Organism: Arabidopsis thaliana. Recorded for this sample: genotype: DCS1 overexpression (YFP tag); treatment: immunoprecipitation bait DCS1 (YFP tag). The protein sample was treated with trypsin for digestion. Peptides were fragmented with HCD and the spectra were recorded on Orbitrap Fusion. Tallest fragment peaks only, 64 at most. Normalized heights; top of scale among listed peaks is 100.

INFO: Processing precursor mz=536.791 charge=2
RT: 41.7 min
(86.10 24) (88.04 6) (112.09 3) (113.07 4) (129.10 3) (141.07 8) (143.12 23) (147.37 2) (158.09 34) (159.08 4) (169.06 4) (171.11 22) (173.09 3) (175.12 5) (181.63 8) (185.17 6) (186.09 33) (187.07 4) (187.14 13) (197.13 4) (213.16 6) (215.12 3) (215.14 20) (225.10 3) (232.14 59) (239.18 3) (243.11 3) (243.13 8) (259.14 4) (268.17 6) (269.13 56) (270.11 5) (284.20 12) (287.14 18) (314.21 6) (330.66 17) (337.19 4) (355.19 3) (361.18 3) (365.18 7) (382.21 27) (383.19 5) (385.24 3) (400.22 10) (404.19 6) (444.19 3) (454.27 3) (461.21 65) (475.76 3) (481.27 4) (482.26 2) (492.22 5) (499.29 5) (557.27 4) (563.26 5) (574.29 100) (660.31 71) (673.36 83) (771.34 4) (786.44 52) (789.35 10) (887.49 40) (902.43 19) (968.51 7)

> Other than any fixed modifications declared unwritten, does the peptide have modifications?
The answer is no.

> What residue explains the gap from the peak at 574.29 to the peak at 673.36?
Measured gap 99.07 versus residue mass 99.07: a match to valine (V).

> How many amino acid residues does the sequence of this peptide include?
11 residues.

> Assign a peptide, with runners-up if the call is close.
NATLVLGGDGR, probability 0.99

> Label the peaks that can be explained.
y6	574.29
y7	673.36
y5	461.21
y2	232.14
b3-H2O	269.13
y8	786.44
y9	887.49
a2	158.09
b2	186.09
b4-H2O	382.21
imm L/I	86.10
int LG-CO	143.12
int LG	171.11
int TL	215.14
b3	287.14
int TL-CO	187.14
b4	400.22
y4	404.19
imm D	88.04
int TLV	314.21
int LV-CO	185.17
int LV	213.16
b3-NH3	270.11
y1	175.12
b5	499.29
b4-NH3	383.19
y7^2	337.19
y6-NH3	557.27
int TL-H2O	197.13
b5-H2O	481.27
b2-NH3	169.06
a3	259.14
imm R-NH3	112.09
int AT	173.09
y2-NH3	215.12
y5-NH3	444.19
b5-NH3	482.26